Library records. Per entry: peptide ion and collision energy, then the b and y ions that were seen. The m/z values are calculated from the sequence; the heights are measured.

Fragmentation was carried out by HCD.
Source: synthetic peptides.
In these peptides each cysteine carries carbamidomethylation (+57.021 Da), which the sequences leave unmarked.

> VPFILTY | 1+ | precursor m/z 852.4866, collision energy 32
197.128 420 <b2>
283.129 140 <y2>
344.197 999 <b3>
457.281 799 <b4>
570.365 310 <b5>
671.413 50 <b6>
753.418 90 <y6>

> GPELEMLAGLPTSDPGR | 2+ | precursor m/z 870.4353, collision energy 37
155.081 100 <b2>
175.119 120 <y1>
284.124 160 <b3>
329.193 999 <y3>
397.208 50 <b4>
526.251 40 <b5>
729.353 170 <y7>
842.437 30 <y8>
899.458 190 <y9>
970.495 180 <y10>
1083.579 80 <y11>
1214.620 90 <y12>
1343.662 40 <y13>

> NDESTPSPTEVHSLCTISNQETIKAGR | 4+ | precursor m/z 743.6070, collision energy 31
175.119 133 <y1>
230.077 999 <b2>
232.140 133 <y2>
303.178 166 <y3>
359.120 766 <b3>
431.272 266 <y4>
446.152 166 <b4>
451.756 33 <y8 2+>
544.357 100 <y5>
552.294 200 <y10 2+>
645.404 200 <y6>
739.375 166 <y13 2+>
747.715 899 <y20 3+>
774.447 233 <y7>
776.725 266 <y21 3+>
795.917 33 <y14 2+>
809.076 866 <y22 3+>
839.433 200 <y15 2+>
842.759 200 <y23 3+>
902.505 166 <y8>
907.963 266 <y16 2+>
957.497 133 <y17 2+>
1016.548 166 <y9>
1022.018 67 <y18 2+>
1072.542 67 <y19 2+>
1103.580 433 <y10>
1121.068 400 <y20 2+>
1164.584 67 <y21 2+>
1213.111 200 <y22 2+>
1216.664 67 <y11>

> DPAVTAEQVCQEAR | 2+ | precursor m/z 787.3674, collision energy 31
175.119 40 <y1>
213.087 220 <b2>
246.156 70 <y2>
284.124 859 <b3>
375.199 30 <y3>
383.193 210 <b4>
484.240 90 <b5>
503.257 40 <y4>
555.277 40 <b6>
663.288 180 <y5>
684.320 30 <b7>
729.854 20 <y13 2+>
762.356 160 <y6>
812.378 20 <b8>
890.415 210 <y7>
911.447 20 <b9>
1019.457 320 <y8>
1090.495 370 <y9>
1191.542 999 <y10>
1290.611 170 <y11>
1361.648 50 <y12>

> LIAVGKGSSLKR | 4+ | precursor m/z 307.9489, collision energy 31
175.119 270 <y1>
227.175 30 <b2>
252.169 30 <y4 2+>
278.171 20 <y8 3+>
295.685 20 <y5 2+>
303.214 110 <y2>
311.194 60 <y9 3+>
324.195 100 <y6 2+>
334.873 30 <y10 3+>
388.243 220 <y7 2+>
416.298 50 <y3>
416.754 739 <y8 2+>
466.288 260 <y9 2+>
501.806 260 <y10 2+>
503.330 110 <y4>
590.362 150 <y5>
647.383 999 <y6>
775.478 50 <y7>
832.500 260 <y8>

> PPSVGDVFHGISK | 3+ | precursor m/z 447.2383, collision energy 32
147.113 450 <y1>
195.113 130 <b2>
234.145 759 <y2>
271.158 509 <y5 2+>
282.145 120 <b3>
344.692 160 <y6 2+>
347.229 120 <y3>
381.213 130 <b4>
394.227 190 <y7 2+>
404.250 959 <y4>
438.235 60 <b5>
451.740 50 <y8 2+>
468.732 310 <b9 2+>
480.251 330 <y9 2+>
497.243 699 <b10 2+>
529.785 230 <y10 2+>
541.309 839 <y5>
553.262 999 <b6>
553.785 70 <b11 2+>
573.301 260 <y11 2+>
597.301 60 <b12 2+>
621.828 350 <y12 2+>
652.330 300 <b7>
688.378 410 <y6>
787.446 180 <y7>
799.398 260 <b8>
902.473 80 <y8>
936.457 10 <b9>
959.495 599 <y9>
993.479 10 <b10>
1058.563 190 <y10>
1145.595 260 <y11>

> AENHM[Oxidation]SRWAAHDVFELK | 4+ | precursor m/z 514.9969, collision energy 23
147.113 200 <y1>
201.087 179 <b2>
260.197 673 <y2>
421.682 21 <b7 2+>
436.528 400 <b11 3+>
444.235 95 <y7 2+>
474.870 673 <b12 3+>
486.921 32 <y12 3+>
507.893 431 <b13 3+>
536.308 284 <y4>
556.916 137 <b14 3+>
581.619 147 <y14 3+>
585.759 347 <b10 2+>
599.930 999 <b15 3+>
619.634 831 <y15 3+>
635.376 168 <y5>
637.625 53 <b16 3+>
654.289 105 <b11 2+>
662.648 84 <y16 3+>
711.802 147 <b12 2+>
750.403 263 <y6>
761.336 95 <b13 2+>
899.392 200 <b15 2+>

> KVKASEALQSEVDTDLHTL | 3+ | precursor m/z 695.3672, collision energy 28
132.102 100 <y1>
228.171 120 <b2>
233.150 100 <y2>
242.150 150 <y4 2+>
356.266 80 <b3>
357.711 100 <b7 2+>
370.208 420 <y3>
414.253 280 <b8 2+>
427.303 80 <b4>
457.235 50 <y8 2+>
478.282 440 <b9 2+>
483.293 220 <y4>
521.798 230 <b10 2+>
565.272 40 <y10 2+>
586.320 490 <b11 2+>
598.320 160 <y5>
629.302 100 <y11 2+>
635.854 140 <b12 2+>
643.377 110 <b6>
693.367 110 <b13 2+>
699.367 400 <y6>
714.414 490 <b7>
801.404 130 <b15 2+>
814.394 999 <y7>
827.499 729 <b8>
913.463 809 <y8>
955.557 260 <b9>
1042.505 280 <y9>
1129.537 619 <y10>
1171.632 70 <b11>
1257.596 90 <y11>

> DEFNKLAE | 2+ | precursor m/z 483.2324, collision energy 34
148.060 999 <y1>
219.098 460 <y2>
245.077 859 <b2>
332.182 20 <y3>
361.198 40 <y6 2+>
374.187 20 <b6 2+>
392.145 50 <b3>
460.277 140 <y4>
506.188 50 <b4>
574.320 270 <y5>
634.283 40 <b5>
721.388 200 <y6>
747.367 90 <b6>
818.404 40 <b7>

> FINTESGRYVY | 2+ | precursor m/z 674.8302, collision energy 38
182.081 170 <y1>
261.160 370 <b2>
281.150 40 <y2>
375.203 110 <b3>
444.213 10 <y3>
476.250 30 <b4>
600.314 40 <y4>
657.336 200 <y5>
692.325 40 <b6>
744.367 799 <y6>
873.410 420 <y7>
905.448 90 <b8>
974.458 430 <y8>
1068.511 30 <b9>
1088.501 999 <y9>
1167.579 10 <b10>
1201.585 60 <y10>